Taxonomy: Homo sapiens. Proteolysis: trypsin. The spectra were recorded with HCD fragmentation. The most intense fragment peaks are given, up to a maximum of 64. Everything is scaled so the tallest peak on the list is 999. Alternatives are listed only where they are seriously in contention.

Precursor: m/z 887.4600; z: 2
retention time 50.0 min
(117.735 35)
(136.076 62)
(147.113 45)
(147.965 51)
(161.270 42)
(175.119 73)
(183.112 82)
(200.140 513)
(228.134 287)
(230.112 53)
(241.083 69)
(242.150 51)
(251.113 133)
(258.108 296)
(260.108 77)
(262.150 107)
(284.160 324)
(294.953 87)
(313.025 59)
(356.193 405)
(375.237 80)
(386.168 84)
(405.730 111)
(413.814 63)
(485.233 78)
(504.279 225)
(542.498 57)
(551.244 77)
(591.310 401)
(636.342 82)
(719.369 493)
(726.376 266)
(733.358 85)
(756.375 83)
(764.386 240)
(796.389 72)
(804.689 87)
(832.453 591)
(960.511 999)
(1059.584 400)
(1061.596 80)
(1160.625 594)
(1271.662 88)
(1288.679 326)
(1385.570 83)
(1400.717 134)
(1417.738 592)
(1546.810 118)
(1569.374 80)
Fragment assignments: y_1 +R at 175.12, y_2 +S at 262.15, y_3 +L at 375.24, y_4 +E at 504.28, y_5 +S at 591.31, y_6 +Q at 719.37, y_7 +L at 832.45, y_8 +Q at 960.51, y_9 +V at 1059.58, y_10 +T at 1160.63, y_11 +Q at 1288.68, y_12 +E at 1417.74, b_2 +NL at 228.13, b_3 +Q at 356.19, b_4 +E at 485.23, y_11-NH3 at 1271.66, y_12-NH3 at 1400.72, y_13-H2O++ at 764.39, b_7-NH3 at 796.39, a_2 at 200.14, internal QT at 230.11, internal LQ at 242.15, internal QE at 258.11, internal QEQ at 386.17
Sequence: NLQEQTVQLQSELSR selected as M+1
How sure: strong
Formula: C73H125N23O28 | Theoretical neutral mass: 1771.9064 Da | Share of listed intensity explained: 75% | Organism: Homo sapiens | Order not shown by the fragments: N1-L2